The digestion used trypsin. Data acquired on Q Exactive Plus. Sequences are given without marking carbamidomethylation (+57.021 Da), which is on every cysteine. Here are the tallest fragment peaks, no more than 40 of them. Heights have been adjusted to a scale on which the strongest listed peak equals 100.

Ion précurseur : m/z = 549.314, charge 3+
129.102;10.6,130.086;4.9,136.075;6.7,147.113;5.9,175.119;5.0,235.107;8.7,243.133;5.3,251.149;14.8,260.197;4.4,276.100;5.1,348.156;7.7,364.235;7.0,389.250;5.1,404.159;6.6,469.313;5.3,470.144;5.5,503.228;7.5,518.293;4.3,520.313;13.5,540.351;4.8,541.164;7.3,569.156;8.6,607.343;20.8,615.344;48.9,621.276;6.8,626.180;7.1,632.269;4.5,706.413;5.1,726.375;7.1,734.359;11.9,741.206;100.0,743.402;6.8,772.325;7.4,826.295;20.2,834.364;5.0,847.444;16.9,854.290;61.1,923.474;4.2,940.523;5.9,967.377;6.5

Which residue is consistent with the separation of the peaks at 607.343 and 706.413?
The residue matching the gap of 99.070 is valine (V), residue mass 99.068.

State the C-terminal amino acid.
K = lysine.

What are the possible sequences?
KLQVATANNVSPYIK
Estimated probability: 99%
Also possible: n/a

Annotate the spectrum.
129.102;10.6 y1-H2O,130.086;4.9 y1-NH3,136.075;6.7 Imm-Y,147.113;5.9 y1,175.119;5.0 ?,235.107;8.7 ?,243.133;5.3 ?,251.149;14.8 ?,260.197;4.4 y2,276.100;5.1 ?,348.156;7.7 ?,364.235;7.0 ?,389.250;5.1 ?,404.159;6.6 ?,469.313;5.3 b4,470.144;5.5 ?,503.228;7.5 ?,518.293;4.3 ?,520.313;13.5 y4,540.351;4.8 b5,541.164;7.3 ?,569.156;8.6 ?,607.343;20.8 y5,615.344;48.9 ?,621.276;6.8 ?,626.180;7.1 ?,632.269;4.5 ?,706.413;5.1 y6,726.375;7.1 ?,734.359;11.9 ?,741.206;100.0 ?,743.402;6.8 ?,772.325;7.4 ?,826.295;20.2 ?,834.364;5.0 ?,847.444;16.9 ?,854.290;61.1 ?,923.474;4.2 ?,940.523;5.9 b9,967.377;6.5 ?

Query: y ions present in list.
y1, y2, y4, y5 and y6.

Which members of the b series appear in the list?
b4, b5 and b9.

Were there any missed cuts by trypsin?
1: after K1.

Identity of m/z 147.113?
m/z 147.113 corresponds to y1, i.e. the last residue (K), charge 1+.